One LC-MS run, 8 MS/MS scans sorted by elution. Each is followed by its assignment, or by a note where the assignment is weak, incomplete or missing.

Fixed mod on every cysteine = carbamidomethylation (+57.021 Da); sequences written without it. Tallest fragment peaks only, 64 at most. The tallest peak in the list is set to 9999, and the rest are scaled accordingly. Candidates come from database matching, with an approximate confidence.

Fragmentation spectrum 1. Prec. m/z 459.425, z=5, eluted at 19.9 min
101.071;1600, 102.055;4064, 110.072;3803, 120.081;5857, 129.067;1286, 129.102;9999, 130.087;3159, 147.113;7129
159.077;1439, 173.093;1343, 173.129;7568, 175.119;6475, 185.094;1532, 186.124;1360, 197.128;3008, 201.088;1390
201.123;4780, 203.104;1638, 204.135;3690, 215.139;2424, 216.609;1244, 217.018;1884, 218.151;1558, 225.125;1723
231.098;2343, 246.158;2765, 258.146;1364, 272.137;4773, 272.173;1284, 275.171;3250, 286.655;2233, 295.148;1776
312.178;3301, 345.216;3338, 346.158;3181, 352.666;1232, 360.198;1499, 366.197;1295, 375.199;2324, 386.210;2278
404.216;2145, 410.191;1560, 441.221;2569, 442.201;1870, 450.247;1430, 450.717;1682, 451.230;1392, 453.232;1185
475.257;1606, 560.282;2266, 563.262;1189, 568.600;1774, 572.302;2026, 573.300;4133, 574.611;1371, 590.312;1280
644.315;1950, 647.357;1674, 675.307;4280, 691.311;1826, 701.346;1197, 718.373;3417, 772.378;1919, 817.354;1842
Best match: EGKHEPVQPSAHHSAEPAEAGK
P(correct): 0.90
Ions assigned:
- 147.113: y1+
- 204.135: y2+
- 275.171: y3+
- 404.216: y4+
- 475.257: y5+
- 572.302: y6+
- 286.655: y6++
- 701.346: y7+
- 772.378: y8+
- 453.232: b8++
- 574.611: b16+++
- 129.102: y1-H2O+
- 130.087: y1-NH3+
- 186.124: y2-H2O+
- 258.146: y3-NH3+
- 386.210: y4-H2O+
- 563.262: b5-H2O+
- 102.055: a1+
- 159.077: a2+
- 101.071: imm Q
- 110.072: imm H

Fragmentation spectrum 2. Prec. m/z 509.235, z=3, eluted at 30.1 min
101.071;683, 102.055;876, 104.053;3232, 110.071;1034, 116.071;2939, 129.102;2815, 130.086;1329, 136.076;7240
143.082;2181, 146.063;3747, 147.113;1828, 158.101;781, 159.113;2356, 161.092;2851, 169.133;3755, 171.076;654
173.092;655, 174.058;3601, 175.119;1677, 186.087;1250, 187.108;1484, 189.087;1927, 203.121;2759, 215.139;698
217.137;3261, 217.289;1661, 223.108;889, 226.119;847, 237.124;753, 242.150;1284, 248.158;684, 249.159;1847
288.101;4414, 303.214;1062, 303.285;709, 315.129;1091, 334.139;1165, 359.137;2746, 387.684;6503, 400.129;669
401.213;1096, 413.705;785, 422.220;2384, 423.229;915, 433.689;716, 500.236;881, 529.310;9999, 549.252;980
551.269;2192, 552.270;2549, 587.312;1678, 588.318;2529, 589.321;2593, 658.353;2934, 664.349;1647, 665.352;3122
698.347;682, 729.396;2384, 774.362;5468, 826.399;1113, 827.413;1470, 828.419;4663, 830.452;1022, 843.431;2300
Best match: MVECQLETHNHK
P(correct): 0.60
Ions assigned:
- 147.113: y1+
- 129.102: y1-H2O+
- 130.086: y1-NH3+
- 203.121: a2+
- 101.071: imm Q
- 102.055: imm E
- 104.053: imm M
- 110.071: imm H

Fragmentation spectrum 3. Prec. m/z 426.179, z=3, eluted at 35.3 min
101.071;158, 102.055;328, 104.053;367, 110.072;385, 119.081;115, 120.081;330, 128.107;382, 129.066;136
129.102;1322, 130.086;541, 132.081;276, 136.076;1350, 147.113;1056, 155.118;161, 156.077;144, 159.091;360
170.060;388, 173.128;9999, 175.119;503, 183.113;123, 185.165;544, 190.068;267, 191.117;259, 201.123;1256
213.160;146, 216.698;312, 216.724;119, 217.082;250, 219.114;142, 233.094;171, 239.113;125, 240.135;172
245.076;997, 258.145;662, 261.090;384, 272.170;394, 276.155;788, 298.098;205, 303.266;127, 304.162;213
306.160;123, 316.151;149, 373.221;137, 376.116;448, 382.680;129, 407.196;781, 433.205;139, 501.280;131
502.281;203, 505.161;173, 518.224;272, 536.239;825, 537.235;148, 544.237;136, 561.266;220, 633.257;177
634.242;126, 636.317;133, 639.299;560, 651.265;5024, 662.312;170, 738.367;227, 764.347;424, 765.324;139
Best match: WCHMTQEER
P(correct): 0.90
Ions assigned:
- 175.119: y1+
- 304.162: y2+
- 433.205: y3+
- 561.266: y4+
- 662.312: y5+
- 544.237: y4-NH3+
- 101.071: imm Q
- 102.055: imm E
- 104.053: imm M
- 110.072: imm H
- 159.091: imm W

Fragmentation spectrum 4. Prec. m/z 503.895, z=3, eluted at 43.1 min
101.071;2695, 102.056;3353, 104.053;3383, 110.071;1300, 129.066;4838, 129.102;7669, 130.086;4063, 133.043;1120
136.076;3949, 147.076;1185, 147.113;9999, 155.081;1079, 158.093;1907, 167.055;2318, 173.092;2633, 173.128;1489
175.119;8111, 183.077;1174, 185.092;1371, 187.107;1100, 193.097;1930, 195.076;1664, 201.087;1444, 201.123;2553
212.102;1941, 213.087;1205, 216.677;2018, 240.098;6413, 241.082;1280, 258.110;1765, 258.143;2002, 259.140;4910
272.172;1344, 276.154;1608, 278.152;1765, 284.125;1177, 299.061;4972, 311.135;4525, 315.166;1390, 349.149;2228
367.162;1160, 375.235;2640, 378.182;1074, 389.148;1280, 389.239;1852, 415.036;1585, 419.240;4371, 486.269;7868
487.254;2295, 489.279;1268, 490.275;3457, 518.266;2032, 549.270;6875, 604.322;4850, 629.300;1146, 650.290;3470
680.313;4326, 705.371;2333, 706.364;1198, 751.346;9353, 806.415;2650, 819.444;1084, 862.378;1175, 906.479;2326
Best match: QEMLQTEGSQCAK
P(correct): 0.90
Ions assigned:
- 147.113: y1+
- 378.182: y3+
- 650.290: y6+
- 258.110: b2+
- 389.148: b3+
- 129.102: y1-H2O+
- 130.086: y1-NH3+
- 201.123: y2-NH3+
- 862.378: y8-H2O+
- 240.098: b2-H2O+
- 241.082: b2-NH3+
- 101.071: a1+
- 102.056: imm E
- 104.053: imm M
- 133.043: imm C(cam)

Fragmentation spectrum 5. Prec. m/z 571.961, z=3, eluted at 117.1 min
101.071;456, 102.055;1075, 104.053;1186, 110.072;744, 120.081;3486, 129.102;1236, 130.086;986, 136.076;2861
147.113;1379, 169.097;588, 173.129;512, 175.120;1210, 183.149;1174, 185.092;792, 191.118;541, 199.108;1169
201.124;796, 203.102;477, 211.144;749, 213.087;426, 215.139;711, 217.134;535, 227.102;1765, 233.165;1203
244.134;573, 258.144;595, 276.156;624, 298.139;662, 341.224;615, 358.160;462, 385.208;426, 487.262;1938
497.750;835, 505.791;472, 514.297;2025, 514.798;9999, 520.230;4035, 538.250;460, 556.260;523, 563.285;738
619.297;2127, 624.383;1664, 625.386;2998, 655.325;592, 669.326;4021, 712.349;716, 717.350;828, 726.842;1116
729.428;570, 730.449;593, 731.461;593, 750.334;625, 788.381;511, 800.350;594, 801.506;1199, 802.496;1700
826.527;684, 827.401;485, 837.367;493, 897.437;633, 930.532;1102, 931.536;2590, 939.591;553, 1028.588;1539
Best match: QLLDEVEVATEPAGSR
P(correct): 0.90
Ions assigned:
- 175.120: y1+
- 487.262: y5+
- 244.134: y5++
- 717.350: y7+
- 788.381: y8+
- 827.401: b7+
- 101.071: a1+
- 102.055: imm E

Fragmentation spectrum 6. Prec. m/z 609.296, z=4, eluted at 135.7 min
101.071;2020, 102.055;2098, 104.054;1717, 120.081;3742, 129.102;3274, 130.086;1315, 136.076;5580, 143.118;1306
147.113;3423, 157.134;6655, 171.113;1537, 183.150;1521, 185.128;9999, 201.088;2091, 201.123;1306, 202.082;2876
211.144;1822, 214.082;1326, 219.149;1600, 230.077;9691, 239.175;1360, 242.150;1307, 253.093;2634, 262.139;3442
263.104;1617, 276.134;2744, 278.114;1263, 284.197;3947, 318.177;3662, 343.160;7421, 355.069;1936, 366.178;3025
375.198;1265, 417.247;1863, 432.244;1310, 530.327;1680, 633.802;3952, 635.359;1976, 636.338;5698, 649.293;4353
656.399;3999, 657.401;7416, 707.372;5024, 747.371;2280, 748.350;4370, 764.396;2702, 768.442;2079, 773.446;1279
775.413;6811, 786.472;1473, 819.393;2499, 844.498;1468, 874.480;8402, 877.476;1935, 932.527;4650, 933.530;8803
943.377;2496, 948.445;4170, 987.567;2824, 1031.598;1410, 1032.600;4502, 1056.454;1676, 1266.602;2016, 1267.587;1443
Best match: DHIIEVVGSSMPLIGDHQDEDK
P(correct): 0.90
Ions assigned:
- 147.113: y1+
- 262.139: y2+
- 943.377: y8+
- 1056.454: y9+
- 1266.602: y11+
- 633.802: y11++
- 253.093: b2+
- 366.178: b3+
- 707.372: b6+
- 129.102: y1-H2O+
- 130.086: y1-NH3+
- 101.071: imm Q
- 102.055: imm E
- 104.054: imm M
Probable co-eluting peptide: NDIVNMLVGNK, 2+, precursor 608.82. Ions: b2+ 230.077, y3+ 318.177, b3+ 343.160, y4+ 417.247, y5+ 530.327, y7+ 775.413, y8+ 874.480, y9+ 987.567

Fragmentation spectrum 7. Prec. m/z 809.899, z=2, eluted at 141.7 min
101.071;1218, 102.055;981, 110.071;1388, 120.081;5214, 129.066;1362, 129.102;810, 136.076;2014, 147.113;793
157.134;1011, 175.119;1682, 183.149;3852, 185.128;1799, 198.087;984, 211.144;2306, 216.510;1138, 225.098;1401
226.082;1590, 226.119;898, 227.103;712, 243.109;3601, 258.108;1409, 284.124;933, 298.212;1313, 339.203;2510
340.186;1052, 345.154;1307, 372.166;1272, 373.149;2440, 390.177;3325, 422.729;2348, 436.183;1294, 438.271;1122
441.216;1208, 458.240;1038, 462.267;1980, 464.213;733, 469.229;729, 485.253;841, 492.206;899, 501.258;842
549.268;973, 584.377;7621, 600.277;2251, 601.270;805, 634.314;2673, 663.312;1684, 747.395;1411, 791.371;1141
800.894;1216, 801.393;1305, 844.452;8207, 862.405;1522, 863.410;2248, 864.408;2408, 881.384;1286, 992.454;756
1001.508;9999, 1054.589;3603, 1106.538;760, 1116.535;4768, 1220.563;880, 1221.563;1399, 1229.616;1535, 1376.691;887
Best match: QNFIDPLQNLCEK
P(correct): 0.99
Ions assigned:
- 147.113: y1+
- 436.183: y3+
- 549.268: y4+
- 663.312: y5+
- 791.371: y6+
- 1001.508: y8+
- 501.258: y8++
- 1116.535: y9+
- 1229.616: y10+
- 1376.691: y11+
- 243.109: b2+
- 390.177: b3+
- 129.102: y1-H2O+
- 225.098: b2-H2O+
- 226.082: b2-NH3+
- 372.166: b3-H2O+
- 373.149: b3-NH3+
- 485.253: b4-H2O+
- 600.277: b5-H2O+
- 101.071: a1+
- 800.894: p-H2O++
- 183.149: PL-CO internal
- 211.144: PL internal
- 339.203: PLQ internal
- 102.055: imm E
- 120.081: imm F
- 801.393: p-H2O++ M+1

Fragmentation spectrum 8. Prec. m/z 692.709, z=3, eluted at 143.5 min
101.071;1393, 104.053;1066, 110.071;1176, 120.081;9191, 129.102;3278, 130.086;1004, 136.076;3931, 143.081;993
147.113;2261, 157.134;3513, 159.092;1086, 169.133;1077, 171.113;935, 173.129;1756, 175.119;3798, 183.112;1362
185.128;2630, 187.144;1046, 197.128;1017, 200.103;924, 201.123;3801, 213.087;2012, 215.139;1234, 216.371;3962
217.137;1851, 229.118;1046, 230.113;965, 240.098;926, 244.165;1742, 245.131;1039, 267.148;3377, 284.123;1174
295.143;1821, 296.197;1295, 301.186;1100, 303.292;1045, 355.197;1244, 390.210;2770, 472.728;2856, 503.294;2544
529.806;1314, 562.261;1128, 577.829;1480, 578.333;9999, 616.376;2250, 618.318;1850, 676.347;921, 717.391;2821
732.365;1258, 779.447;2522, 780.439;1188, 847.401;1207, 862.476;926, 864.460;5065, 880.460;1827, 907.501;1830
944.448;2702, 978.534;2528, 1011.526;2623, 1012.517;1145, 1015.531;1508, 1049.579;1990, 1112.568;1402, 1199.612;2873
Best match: VTITGSPAATQAAQYLISQR
P(correct): 0.90
Ions assigned:
- 175.119: y1+
- 390.210: y3+
- 503.294: y4+
- 616.376: y5+
- 779.447: y6+
- 907.501: y7+
- 978.534: y8+
- 1049.579: y9+
- 201.123: b2+
- 183.112: b2-H2O+
- 296.197: b3-H2O+
- 173.129: a2+
- 101.071: imm Q
- 136.076: imm Y

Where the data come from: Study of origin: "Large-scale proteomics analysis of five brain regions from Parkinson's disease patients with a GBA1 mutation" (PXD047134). The sample was taken from Homo sapiens. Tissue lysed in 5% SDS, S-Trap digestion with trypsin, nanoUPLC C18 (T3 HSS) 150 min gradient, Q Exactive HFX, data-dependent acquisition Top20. Sample conditions: material: brain tissue; clinical group: idiopathic Parkinson's disease. Proteins were proteolysed with trypsin. Fragmentation mode: HCD.